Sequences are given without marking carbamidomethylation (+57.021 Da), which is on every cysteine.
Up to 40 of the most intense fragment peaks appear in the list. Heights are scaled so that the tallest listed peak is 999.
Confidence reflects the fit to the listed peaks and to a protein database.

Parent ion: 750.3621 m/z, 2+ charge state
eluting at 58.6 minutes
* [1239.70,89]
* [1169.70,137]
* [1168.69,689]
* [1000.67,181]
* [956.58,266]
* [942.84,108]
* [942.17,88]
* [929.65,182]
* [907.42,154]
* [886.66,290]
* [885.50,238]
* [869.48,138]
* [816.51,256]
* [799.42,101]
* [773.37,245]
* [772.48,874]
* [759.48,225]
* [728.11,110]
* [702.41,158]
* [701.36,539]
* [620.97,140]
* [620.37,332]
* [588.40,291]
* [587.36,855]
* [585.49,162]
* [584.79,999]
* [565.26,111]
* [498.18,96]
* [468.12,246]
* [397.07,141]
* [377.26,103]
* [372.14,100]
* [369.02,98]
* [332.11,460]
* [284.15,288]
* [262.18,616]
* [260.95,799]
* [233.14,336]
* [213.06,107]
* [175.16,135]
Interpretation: MEAPDALANPIDSR
Confidence: near certain
Mods: none; Chemical formula: C62H102N18O23S; Explained intensity: 72%; Source protein: 4-hydroxy-3-methylbut-2-en-1-yl diphosphate synthase (flavodoxin) (ispG, A0A2N9AUL0); Protein's organism: Methylorubrum extorquens; Termini: one end was not made by the enzyme
Explained peaks: 175.16 y1; 233.14 a2; 260.95 b2; 262.18 y2; 332.11 b3; 377.26 y3; 584.79 y11²⁺; 587.36 y5; 588.40 y5 M+1; 620.37 y12²⁺; 701.36 y6; 702.41 y6 M+1; 772.48 y7; 773.37 y7 M+1; 799.42 b8; 885.50 y8; 956.58 y9; 1168.69 y11; 1169.70 y11 M+1; 1239.70 y12

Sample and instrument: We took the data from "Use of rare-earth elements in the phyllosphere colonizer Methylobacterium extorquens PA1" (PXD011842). In terms of species, the sample is from Methylorubrum extorquens PA1. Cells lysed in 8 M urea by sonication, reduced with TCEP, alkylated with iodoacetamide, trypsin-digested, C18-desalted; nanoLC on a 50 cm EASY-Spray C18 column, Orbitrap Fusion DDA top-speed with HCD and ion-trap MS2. Recorded for this sample: strain: PA1; material: bacterial cells. The protein sample was treated with trypsin for digestion. MS instrument: Orbitrap Fusion | fragmentation: HCD. The fragment scans are low resolution (about ±0.5 m/z).